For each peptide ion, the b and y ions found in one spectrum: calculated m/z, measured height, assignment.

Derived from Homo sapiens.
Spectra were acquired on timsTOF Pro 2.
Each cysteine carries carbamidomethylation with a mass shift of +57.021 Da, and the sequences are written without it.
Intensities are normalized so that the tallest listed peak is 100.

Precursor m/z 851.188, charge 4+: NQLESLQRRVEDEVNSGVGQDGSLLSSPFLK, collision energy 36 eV
m/z 407.265, ab 87, label y3
m/z 504.318, ab 44, label y4
m/z 591.350, ab 85, label y5
m/z 674.859, ab 62, label y13^2
m/z 678.382, ab 80, label y6
m/z 752.904, ab 100, label y15^2
m/z 791.466, ab 59, label y7
m/z 848.934, ab 70, label b14^2
m/z 904.550, ab 33, label y8
m/z 905.956, ab 48, label b15^2
m/z 949.472, ab 23, label b16^2
m/z 977.982, ab 70, label b17^2
m/z 991.582, ab 52, label y9
m/z 1027.517, ab 76, label b18^2
m/z 1048.604, ab 41, label y10
m/z 1056.027, ab 63, label b19^2
m/z 1120.057, ab 44, label b20^2
m/z 1163.631, ab 17, label y11
m/z 1177.570, ab 70, label b21^2
m/z 1206.081, ab 45, label b22^2
m/z 1249.597, ab 34, label b23^2
m/z 1306.139, ab 74, label b24^2
m/z 1348.711, ab 39, label y13

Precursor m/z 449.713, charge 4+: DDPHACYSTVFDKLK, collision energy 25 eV
m/z 231.061, ab 100, label b2
m/z 325.697, ab 89, label y5^2
m/z 328.114, ab 33, label b3
m/z 388.292, ab 28, label y3
m/z 503.319, ab 41, label y4
m/z 650.387, ab 57, label y5
m/z 749.456, ab 53, label y6
m/z 850.503, ab 41, label y7
m/z 1047.384, ab 60, label b9

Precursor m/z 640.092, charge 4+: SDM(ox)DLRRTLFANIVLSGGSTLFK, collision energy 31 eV
m/z 455.256, ab 52, label y9^2
m/z 595.345, ab 43, label y5
m/z 652.366, ab 34, label y6
m/z 709.388, ab 38, label y7
m/z 718.851, ab 100, label b12^2
m/z 727.406, ab 31, label y14^2
m/z 775.393, ab 84, label b13^2
m/z 796.420, ab 99, label y8
m/z 824.927, ab 43, label b14^2
m/z 881.469, ab 47, label b15^2
m/z 909.504, ab 91, label y9
m/z 912.523, ab 20, label y17^2
m/z 982.007, ab 31, label b18^2
m/z 990.573, ab 30, label y18^2
m/z 1008.572, ab 18, label y10
m/z 1025.523, ab 20, label b19^2
m/z 1132.589, ab 34, label b21^2

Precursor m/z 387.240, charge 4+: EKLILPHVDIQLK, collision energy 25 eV
m/z 371.229, ab 74, label b3
m/z 426.751, ab 100, label y7^2
m/z 475.277, ab 80, label y8^2
m/z 484.313, ab 57, label b4
m/z 501.340, ab 69, label y4
m/z 616.366, ab 40, label y5
m/z 715.435, ab 38, label y6
m/z 852.494, ab 67, label y7